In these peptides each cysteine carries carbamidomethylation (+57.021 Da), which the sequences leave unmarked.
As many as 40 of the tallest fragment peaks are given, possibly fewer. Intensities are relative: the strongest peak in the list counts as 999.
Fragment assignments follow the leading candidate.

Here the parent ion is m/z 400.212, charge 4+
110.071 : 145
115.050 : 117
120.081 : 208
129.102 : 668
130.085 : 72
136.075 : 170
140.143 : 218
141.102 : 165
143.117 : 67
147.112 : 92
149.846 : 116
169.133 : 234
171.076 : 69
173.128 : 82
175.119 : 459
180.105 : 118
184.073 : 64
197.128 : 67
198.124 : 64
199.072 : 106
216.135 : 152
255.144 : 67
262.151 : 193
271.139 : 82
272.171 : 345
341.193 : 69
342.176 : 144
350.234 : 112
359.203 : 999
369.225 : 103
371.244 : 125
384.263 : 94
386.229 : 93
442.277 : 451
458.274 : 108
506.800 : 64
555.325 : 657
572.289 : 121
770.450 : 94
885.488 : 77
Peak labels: y1 +R = 175.12, y2 +S = 262.15, y3 +P = 359.20, y3²⁺ = 180.11, y4 +V = 458.27, y5 +P = 555.33, y7 +SK = 770.45, y8²⁺ +K(gg) = 506.80, y3-H2O = 341.19, y3-NH3 = 342.18
Best hit: NEDNLK(gg)SKPVPSR (80%); else NEDNLKSK(gg)PVPSR (15%)
The fragments leave the site open.

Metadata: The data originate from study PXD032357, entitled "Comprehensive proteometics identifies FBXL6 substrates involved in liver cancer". Biological source: Mus musculus. The sample: material: liver tissue; health: hepatocellular carcinoma. The proteins were cleaved with trypsin. Acquired on Orbitrap Fusion with HCD.